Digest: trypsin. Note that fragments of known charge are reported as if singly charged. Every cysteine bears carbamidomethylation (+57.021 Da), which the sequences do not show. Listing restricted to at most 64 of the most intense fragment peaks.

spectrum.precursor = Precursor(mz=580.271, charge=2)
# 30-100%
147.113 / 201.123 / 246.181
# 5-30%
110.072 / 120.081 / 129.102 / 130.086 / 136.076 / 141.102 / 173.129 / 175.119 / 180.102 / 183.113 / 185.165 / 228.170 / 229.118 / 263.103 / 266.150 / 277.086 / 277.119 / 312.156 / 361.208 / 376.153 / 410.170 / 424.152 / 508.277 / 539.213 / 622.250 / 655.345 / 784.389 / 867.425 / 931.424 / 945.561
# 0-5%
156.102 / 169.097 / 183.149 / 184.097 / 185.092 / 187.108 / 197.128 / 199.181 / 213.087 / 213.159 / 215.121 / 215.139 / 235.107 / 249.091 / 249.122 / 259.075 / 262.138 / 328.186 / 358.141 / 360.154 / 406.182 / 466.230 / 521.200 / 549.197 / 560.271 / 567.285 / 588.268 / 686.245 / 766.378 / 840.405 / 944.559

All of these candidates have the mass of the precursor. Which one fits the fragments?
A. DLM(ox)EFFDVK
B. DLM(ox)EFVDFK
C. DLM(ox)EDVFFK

Select A (DLM(ox)EFFDVK). Counting the matched b and y ions gives 9 for A, 7 for B and 6 for C.

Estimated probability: 0.99
Peak assignments:
ion	m/z
y1 +K	147.113
y2 +V	246.181
y3 +D	361.208
y4 +F	508.277
y5 +F	655.345
y6 +E	784.389
y7 +M(ox)	931.424
b2 +DL	229.118
b3 +M(ox)	376.153
y1-H2O	129.102
y1-NH3	130.086
y2-H2O	228.170
y6-H2O	766.378
y7-CH4SO	867.425
b3-CH4SO	312.156
b3-H2O	358.141
b5-CH4SO	588.268
a2	201.123
internal FD-CO	235.107
internal M(ox)E-CO	249.091
internal EF-CO	249.122
internal M(ox)E-H2O	259.075
internal FD	263.103
internal M(ox)E	277.086
internal EF	277.119
internal FFD	410.170
internal M(ox)EF	424.152
internal EFFD	539.213
F immonium	120.081